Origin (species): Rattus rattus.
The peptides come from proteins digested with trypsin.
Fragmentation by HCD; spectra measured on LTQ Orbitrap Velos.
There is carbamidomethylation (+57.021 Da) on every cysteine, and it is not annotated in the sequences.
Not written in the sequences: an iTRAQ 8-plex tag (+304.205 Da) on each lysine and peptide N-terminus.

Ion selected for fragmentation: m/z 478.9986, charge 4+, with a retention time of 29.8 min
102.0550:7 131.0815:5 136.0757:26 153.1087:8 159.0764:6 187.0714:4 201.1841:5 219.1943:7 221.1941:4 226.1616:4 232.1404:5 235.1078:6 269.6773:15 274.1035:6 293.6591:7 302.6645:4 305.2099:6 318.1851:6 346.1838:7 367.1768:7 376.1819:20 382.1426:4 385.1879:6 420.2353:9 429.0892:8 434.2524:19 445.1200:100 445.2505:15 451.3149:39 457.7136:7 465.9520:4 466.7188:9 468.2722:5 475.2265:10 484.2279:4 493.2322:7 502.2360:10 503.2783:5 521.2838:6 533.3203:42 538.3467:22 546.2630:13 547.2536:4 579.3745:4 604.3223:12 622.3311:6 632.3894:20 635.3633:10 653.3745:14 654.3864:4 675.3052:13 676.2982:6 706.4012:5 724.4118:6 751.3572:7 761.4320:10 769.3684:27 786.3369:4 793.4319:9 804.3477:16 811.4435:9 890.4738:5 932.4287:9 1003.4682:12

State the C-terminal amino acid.
Lysine (K).

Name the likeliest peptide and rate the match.
* DTTM[+15.9949]YAVSADSK (prob. 99%)

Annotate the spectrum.
136.0757 imm. Y
226.1616 y1 2+
269.6773 y2 2+
274.1035 SAD internal
305.2099 cleaved tag
318.1851 y3-H2O 2+
382.1426 M[+15.9949]YA internal
420.2353 b1
451.3149 y1
503.2783 b2-H2O
521.2838 b2
538.3467 y2
604.3223 b3-H2O
622.3311 b3
635.3633 y3-H2O
653.3745 y3
654.3864 y3 13C
706.4012 y4-H2O
724.4118 y4
751.3572 b4-H2O
769.3684 b4
793.4319 y5-H2O
811.4435 y5
932.4287 b5
1003.4682 b6
Probably co-isolated: EVVEEAENGR [z=3] - y2 232.1404, y3 346.1838, y4 475.2265, b2 533.3203, y5 546.2630, b3 632.3894, y6 675.3052, b4 761.4320, y7 804.3477, b5 890.4738